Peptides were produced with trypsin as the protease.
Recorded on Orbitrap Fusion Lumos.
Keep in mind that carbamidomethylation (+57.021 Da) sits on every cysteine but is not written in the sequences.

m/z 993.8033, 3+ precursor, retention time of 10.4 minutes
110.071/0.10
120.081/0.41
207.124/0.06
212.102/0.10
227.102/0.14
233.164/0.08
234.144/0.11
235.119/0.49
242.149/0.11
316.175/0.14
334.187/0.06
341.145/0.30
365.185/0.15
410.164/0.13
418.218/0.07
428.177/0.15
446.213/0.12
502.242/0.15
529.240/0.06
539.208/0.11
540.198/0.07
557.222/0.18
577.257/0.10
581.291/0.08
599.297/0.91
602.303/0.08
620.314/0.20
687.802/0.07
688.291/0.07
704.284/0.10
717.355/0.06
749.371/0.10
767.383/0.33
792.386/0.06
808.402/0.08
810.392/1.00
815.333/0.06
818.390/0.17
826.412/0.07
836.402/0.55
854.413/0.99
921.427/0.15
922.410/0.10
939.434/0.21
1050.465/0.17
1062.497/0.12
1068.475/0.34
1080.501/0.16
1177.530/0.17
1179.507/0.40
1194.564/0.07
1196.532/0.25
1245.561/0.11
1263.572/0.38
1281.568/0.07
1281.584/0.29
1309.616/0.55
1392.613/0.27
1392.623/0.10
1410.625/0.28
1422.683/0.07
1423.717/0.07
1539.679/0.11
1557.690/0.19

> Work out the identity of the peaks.
110.07 (imm H), 120.08 (imm F), 207.12 (a(2)), 212.10 (int PN), 227.10 (int PE), 234.14 (y(2)), 235.12 (b(2)), 242.15 (int LQ), 316.18 (b(3)-H2O), 334.19 (b(3)), 341.15 (int PEN), 365.19 (y(3)), 428.18 (int SPEN), 446.21 (int PNPH), 502.24 (y(4)), 557.22 (int PENSE), 577.26 (int PNPHM), 581.29 (y(5)-H2O), 599.30 (y(5)), 602.30 (b(6)-H2O), 620.31 (b(6)), 704.28 (int PENSEF), 749.37 (b(7)-H2O), 767.38 (b(7)), 792.39 (y(7)-H2O), 810.39 (y(7)), 836.40 (b(8)-H2O), 854.41 (b(8)), 921.43 (y(8)-H2O), 922.41 (y(8)-NH3), 939.43 (y(8)), 1050.47 (y(9)-H2O), 1062.50 (b(10)-H2O), 1068.48 (y(9)), 1080.50 (b(10)), 1177.53 (b(11)-NH3), 1179.51 (y(10)-NH3), 1196.53 (y(10)), 1263.57 (b(12)-H2O), 1281.58 (b(12)), 1309.62 (y(11)), 1392.61 (b(13)-H2O), 1410.63 (b(13)), 1539.68 (b(14)-H2O), 1557.69 (b(14))

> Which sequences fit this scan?
* HPVTGQFSPENSEFILQEEPNPHMSK, confident